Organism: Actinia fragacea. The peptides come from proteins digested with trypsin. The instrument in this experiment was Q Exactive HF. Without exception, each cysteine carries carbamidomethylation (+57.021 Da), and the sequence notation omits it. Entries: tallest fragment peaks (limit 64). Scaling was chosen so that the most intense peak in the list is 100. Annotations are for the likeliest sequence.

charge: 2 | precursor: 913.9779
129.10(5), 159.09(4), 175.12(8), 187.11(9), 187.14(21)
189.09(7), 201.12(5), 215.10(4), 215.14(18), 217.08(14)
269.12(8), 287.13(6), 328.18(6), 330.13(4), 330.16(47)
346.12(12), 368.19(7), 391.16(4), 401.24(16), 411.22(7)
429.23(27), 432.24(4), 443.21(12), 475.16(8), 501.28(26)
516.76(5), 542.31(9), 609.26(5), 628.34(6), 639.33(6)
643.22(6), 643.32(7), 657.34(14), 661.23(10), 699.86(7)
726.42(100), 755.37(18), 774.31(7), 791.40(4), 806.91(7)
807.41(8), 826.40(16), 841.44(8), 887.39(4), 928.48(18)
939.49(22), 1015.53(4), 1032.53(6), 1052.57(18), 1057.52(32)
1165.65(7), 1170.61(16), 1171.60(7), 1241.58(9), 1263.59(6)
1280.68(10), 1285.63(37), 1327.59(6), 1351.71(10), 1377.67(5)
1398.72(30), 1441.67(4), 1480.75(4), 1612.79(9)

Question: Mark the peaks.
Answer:
175.12 y1 +R
501.28 y4 +PQT
726.42 y6 +PK
841.44 y7 +D
928.48 y8 +S
1057.52 y9 +E
1170.61 y10 +I
1285.63 y11 +D
643.32 y11^2
1398.72 y12 +I
699.86 y12^2
1612.79 y14 +DV
806.91 y14^2
215.14 b2 +TI
330.16 b3 +D
429.23 b4 +V
542.31 b5 +I
657.34 b6 +D
1480.75 y13-NH3
411.22 b4-H2O
639.33 b6-H2O
187.14 a2
401.24 a4
187.11 internal DV-CO
189.09 internal ES-CO
215.10 internal DV
217.08 internal ES
328.18 internal IDV
443.21 internal DVID
807.41 y14^2 isotope

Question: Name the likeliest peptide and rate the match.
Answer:
1. TIDVIDIESDPKPQTR, very strong, 99%